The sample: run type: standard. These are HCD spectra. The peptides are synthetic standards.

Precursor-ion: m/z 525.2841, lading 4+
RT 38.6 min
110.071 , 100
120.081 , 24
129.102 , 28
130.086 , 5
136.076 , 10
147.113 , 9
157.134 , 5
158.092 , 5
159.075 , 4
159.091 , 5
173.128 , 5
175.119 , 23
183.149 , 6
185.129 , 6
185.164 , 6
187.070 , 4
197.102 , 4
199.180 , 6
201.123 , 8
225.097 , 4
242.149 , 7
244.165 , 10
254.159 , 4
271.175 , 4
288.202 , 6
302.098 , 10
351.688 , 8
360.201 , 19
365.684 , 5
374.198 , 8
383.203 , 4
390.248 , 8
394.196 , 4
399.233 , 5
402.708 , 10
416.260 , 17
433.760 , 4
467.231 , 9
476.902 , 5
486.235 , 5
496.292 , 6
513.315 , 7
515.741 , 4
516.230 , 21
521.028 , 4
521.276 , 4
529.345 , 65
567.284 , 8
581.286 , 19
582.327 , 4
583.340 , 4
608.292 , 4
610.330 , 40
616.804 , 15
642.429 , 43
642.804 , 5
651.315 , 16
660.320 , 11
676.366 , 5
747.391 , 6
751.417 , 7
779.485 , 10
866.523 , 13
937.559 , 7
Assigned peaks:
| m/z | ion |
|---|---|
| 110.071 | Imm-H |
| 529.345 | y4 |
| 642.429 | y5 |
| 610.330 | b5 |
| 175.119 | y1 |
| 516.230 | b9-NH3++ |
| 581.286 | b10++ |
| 416.260 | y3 |
| 651.315 | b12-H2O++ |
| 616.804 | b11++ |
| 866.523 | y7 |
| 660.320 | b12++ |
| 302.098 | int GED |
| 779.485 | y6 |
| 402.708 | b7++ |
| 467.231 | b8++ |
| 390.248 | y6++ |
| 374.198 | b6++ |
| 937.559 | y8 |
| 242.149 | int LQ |
| 747.391 | b6 |
| 288.202 | y2 |
| 496.292 | b4 |
| 185.129 | int LA |
| 157.134 | int LA-CO |
| 365.684 | b6-NH3++ |
| 158.092 | y1-NH3 |
| 486.235 | b13+++ |
| 676.366 | y12++ |
| 399.233 | y3-NH3 |
| 583.340 | y10++ |
| 271.175 | y2-NH3 |
| 159.075 | int AS |
| 197.102 | int SH-CO |
| 433.760 | y7++ |
| 521.028 | parent-NH3++++ |
| 383.203 | b3 |
| 608.292 | b11-NH3++ |
| 515.741 | b9-H2O++ |
| 187.070 | int GE |
| 225.097 | int SH |
| 394.196 | b7-NH3++ |
| 254.159 | b2 |
| 521.276 | parent-NH3++++ isotope |
Plausible peptides:
1. PREINHGEDLASHLLQLR (0.99)
Monoisotopic mass: 2097.1079 Da | Precursor error: -0.3 ppm | Observed mass: 2097.107 Da | Order not fixed by the main ion series: P1-R2, D9-L10